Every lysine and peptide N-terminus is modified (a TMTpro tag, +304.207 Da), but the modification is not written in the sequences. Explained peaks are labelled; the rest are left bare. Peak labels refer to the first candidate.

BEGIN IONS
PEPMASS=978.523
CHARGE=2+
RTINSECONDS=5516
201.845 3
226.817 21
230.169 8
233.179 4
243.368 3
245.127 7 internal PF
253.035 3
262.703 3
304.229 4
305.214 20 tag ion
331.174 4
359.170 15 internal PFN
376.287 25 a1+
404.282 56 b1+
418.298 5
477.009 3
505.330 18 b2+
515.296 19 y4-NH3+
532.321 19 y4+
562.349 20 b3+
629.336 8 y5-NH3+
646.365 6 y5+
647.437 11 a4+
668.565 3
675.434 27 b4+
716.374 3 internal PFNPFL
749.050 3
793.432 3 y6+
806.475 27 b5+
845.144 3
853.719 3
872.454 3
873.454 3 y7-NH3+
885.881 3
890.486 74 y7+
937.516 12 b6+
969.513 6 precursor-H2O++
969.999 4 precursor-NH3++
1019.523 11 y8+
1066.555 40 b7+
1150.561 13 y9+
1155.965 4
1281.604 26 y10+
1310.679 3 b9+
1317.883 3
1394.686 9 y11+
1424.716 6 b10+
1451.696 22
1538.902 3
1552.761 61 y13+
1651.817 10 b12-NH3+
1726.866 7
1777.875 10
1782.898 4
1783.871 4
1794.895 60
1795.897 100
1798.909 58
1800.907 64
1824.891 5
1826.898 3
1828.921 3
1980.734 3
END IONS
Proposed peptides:
1) VTGIMMEPFNPFLR (99%)
Modified residues: only the fixed ones
Elemental formula: C84[13C]7H143N19[15N]2O22S2
Share of listed intensity explained: 57%
Bonds covered: 10 of 13
Organism: Bdellovibrio bacteriovorus
Stretches of unproven order: P11-R14

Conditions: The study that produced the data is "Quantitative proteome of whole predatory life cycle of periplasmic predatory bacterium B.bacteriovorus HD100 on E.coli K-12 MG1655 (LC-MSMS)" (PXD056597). Taxonomy: Bdellovibrio bacteriovorus HD100. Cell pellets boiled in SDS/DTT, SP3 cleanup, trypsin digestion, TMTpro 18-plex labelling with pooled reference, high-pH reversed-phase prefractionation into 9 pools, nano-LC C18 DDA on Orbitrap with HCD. Sample conditions: strain: HD100 and K-12 MG1655; material: cell pellet; genotype: wild type; medium: Ca/HEPES buffer. Digestion of the proteins employed trypsin. Mass spectrometer used: Orbitrap Fusion Lumos.